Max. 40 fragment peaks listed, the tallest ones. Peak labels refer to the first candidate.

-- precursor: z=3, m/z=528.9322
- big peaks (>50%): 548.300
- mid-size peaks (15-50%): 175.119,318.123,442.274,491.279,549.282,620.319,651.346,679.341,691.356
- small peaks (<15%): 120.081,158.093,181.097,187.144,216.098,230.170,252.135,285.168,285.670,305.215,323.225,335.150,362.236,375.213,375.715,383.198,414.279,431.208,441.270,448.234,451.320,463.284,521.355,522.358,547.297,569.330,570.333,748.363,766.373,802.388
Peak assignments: 175.119 (y1 +R); 335.150 (y2 +C[Carbamidomethyl]); 448.234 (y3 +I); 549.282 (y4 +T); 620.319 (y5 +A); 691.356 (y6 +A); 362.236 (b1 +[TMTpro]-G); 491.279 (b2 +E); 548.300 (b3 +G); 679.341 (b4 +M); 766.373 (b5 +S); 158.093 (y1-NH3); 318.123 (y2-NH3); 431.208 (y3-NH3); 802.388 (y7-NH3); 748.363 (b5-H2O); 463.284 (a2); 651.346 (a4); 216.098 (internal SQ); 305.215 (cleaved tag)
Peptide matches:
1. [TMTpro]-GEGMSQAATIC[Carbamidomethyl]R (prob. 99%)
Calculated mass: 1583.7721 Da
Precursor mass error: +1.7 ppm
Source protein: Fumarylacetoacetase (Fah, P25093)
Neutral mass: 1583.775 Da
Order not shown by the fragments: none

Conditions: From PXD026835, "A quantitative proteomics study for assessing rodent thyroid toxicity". The origin of the sample is Rattus norvegicus. Experimental condition: strain: Wistar (RjHan:WI), male; material: liver; fraction: 1. Proteolysis was carried out with trypsin. Note that the data were acquired on Q Exactive HF with HCD fragmentation.